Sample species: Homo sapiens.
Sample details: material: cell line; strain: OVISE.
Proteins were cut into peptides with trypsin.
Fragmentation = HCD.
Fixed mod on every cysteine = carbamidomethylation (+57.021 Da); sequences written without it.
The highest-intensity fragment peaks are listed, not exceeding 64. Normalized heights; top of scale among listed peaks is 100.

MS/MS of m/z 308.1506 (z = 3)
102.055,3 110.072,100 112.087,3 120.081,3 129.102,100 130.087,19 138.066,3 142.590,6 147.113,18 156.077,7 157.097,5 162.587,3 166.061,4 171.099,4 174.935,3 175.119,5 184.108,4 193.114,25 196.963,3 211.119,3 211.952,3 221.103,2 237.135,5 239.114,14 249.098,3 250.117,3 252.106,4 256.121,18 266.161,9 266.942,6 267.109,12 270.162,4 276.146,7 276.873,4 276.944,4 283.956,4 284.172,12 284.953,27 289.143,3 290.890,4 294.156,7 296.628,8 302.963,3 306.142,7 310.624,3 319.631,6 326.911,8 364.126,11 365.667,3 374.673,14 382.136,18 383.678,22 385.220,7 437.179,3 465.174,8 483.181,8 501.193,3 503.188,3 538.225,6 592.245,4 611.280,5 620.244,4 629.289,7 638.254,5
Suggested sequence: GVHEDTHK 95%
Chemical formula: C38H59N13O14
Theoretical neutral mass: 921.4304 Da
Precursor error: -0.5 ppm
Intensity explained: 75%
Bond coverage: 6 of 7
Protein: DNA repair protein complementing XP-C cells (XPC, Q01831)
Protein positions: 200-207
Organism: Homo sapiens
Measured neutral mass: 921.430 Da
Residues the ladder does not order: E4-D5
Fragment annotation:
102.06  imm E
110.07  imm H
129.10  a2
130.09  y1-17
142.59  y2^2
147.11  y1
157.10  b2
184.11  y3-18^2
193.11  y3^2
211.12  int. TH-28
221.10  int. TH-18
237.14  int. VH
239.11  int. TH
249.10  int. HE-18
256.12  y6^3
266.16  a3
267.11  int. HE
276.15  b3-18
284.17  y2
289.14  y7^3
294.16  b3
306.14  y5-18^2
364.13  int. HED-18
374.67  y6-18^2
382.14  int. HED
383.68  y6^2
385.22  y3
483.18  int. HEDT
538.23  b5
611.28  y5-18
629.29  y5